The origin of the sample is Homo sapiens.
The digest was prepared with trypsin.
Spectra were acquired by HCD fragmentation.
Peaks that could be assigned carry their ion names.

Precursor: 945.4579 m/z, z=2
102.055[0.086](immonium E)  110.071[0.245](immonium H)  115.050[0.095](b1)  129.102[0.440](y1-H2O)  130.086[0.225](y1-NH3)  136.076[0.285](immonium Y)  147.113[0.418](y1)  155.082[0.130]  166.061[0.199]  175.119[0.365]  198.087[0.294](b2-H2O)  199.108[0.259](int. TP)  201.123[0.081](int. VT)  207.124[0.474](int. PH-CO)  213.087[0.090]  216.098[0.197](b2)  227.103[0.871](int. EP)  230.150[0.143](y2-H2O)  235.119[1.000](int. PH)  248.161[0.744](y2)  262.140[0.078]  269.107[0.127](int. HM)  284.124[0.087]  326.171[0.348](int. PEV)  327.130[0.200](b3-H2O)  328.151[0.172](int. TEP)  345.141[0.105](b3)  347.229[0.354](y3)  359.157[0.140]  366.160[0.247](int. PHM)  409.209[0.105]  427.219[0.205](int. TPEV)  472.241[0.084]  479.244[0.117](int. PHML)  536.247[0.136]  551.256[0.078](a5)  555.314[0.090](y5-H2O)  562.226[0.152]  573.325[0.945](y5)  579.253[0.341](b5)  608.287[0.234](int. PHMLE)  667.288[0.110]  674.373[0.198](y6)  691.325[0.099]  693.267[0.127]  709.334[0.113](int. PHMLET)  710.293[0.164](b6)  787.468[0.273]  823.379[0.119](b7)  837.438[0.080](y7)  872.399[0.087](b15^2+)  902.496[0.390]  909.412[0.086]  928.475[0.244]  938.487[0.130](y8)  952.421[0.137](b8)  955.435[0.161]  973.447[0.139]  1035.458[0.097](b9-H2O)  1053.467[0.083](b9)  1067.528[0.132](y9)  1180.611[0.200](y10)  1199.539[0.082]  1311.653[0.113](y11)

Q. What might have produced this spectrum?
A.
1. (+43.01)-ATEPHMLETYTPEVTK - near certain, 99%

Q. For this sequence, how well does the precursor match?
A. Calculated m/z: 945.4511; error: +7.2 ppm.

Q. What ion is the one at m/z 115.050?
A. The peak at m/z 115.050 is assigned to b1, which represents the first residue (A), charge 1+.

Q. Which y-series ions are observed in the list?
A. y1, y2, y3, y5, y6, y7, y8, y9, y10 and y11.

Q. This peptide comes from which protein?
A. Exportin-7 (XPO7, Q9UIA9), residues 396 to 411.